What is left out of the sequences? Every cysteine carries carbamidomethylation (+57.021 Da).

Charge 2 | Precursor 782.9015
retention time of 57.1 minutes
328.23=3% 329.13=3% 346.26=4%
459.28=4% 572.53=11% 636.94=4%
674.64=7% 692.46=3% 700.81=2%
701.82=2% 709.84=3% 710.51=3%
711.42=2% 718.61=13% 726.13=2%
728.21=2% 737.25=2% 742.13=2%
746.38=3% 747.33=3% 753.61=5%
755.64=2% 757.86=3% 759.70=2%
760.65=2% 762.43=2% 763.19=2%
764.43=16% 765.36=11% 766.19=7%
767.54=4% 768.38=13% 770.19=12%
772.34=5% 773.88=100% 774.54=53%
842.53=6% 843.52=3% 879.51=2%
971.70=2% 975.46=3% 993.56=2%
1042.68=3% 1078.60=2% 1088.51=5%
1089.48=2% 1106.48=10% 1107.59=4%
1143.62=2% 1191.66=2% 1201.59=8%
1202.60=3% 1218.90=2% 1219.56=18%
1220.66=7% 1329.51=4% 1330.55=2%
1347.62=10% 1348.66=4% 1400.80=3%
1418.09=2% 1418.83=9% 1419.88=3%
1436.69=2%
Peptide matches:
1) EYETAERNIIQAK | secure
Error: -0.5 ppm
Bond coverage: 9 of 12
Neutral mass: 1563.788 Da
Residues the ladder does not order: A5-E6, R7-N8, A12-K13
Annotated peaks:
328.23=3%(y(3)-H2O+) 329.13=3%(y(3)-NH3+) 346.26=4%(y(3)+)
459.28=4%(y(4)+) 572.53=11%(y(10)++ or y(5)+) 636.94=4%(y(11)++)
674.64=7%(unassigned) 692.46=3%(unassigned) 700.81=2%(unassigned)
701.82=2%(unassigned) 709.84=3%(unassigned) 710.51=3%(unassigned)
711.42=2%(unassigned) 718.61=13%(y(12)++) 726.13=2%(unassigned)
728.21=2%(unassigned) 737.25=2%(unassigned) 742.13=2%(unassigned)
746.38=3%(unassigned) 747.33=3%(unassigned) 753.61=5%(unassigned)
755.64=2%(unassigned) 757.86=3%(unassigned) 759.70=2%(unassigned)
760.65=2%(unassigned) 762.43=2%(unassigned) 763.19=2%(unassigned)
764.43=16%(unassigned) 765.36=11%(unassigned) 766.19=7%(unassigned)
767.54=4%(unassigned) 768.38=13%(unassigned) 770.19=12%(unassigned)
772.34=5%(unassigned) 773.88=100%(parent-H2O++) 774.54=53%(unassigned)
842.53=6%(y(7)+) 843.52=3%(y(7)+ iso1) 879.51=2%(unassigned)
971.70=2%(unassigned) 975.46=3%(b(8)-H2O+) 993.56=2%(b(8)+)
1042.68=3%(y(9)+) 1078.60=2%(unassigned) 1088.51=5%(b(9)-H2O+)
1089.48=2%(unassigned) 1106.48=10%(b(9)+) 1107.59=4%(b(9)+ iso1)
1143.62=2%(y(10)+) 1191.66=2%(a(10)+) 1201.59=8%(b(10)-H2O+)
1202.60=3%(unassigned) 1218.90=2%(unassigned) 1219.56=18%(b(10)+)
1220.66=7%(b(10)+ iso1) 1329.51=4%(unassigned) 1330.55=2%(unassigned)
1347.62=10%(b(11)+) 1348.66=4%(b(11)+ iso1) 1400.80=3%(b(12)-H2O+)
1418.09=2%(unassigned) 1418.83=9%(b(12)+ or y(12)-NH3+) 1419.88=3%(unassigned)
1436.69=2%(unassigned)

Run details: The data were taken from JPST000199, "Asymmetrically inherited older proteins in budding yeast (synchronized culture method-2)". Biological source: Saccharomyces cerevisiae. Sample details: run type: fraction series; material: daughter cells; time: one synchronized cell cycle from virgin G1 cells; fraction: 5. Digestion protease: trypsin. The instrument was LTQ Orbitrap. Fragment masses are of low resolution, good to about 0.5 m/z.